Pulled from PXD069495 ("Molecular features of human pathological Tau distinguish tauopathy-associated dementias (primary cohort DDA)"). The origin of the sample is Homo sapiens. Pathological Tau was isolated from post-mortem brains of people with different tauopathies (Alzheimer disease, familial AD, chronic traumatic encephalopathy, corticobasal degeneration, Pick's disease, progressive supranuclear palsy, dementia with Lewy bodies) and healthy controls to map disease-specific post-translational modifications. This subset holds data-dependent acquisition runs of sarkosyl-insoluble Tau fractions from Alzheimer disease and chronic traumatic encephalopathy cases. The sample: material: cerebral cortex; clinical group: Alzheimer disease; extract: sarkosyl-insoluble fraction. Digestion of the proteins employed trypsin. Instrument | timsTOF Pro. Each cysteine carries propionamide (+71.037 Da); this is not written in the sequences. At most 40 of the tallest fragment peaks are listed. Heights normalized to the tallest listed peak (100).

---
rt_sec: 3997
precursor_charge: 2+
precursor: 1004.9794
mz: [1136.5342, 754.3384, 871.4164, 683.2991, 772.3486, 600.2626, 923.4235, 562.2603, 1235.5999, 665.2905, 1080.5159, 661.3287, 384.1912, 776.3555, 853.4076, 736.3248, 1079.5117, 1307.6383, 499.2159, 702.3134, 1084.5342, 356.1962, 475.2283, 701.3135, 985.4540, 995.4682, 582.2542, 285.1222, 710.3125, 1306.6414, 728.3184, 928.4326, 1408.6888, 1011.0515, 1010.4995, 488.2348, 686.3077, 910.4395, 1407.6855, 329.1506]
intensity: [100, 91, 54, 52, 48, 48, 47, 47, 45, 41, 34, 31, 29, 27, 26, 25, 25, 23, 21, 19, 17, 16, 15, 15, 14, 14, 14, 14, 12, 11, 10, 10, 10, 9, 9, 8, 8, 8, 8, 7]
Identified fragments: none made
Best hit: no peptide assigned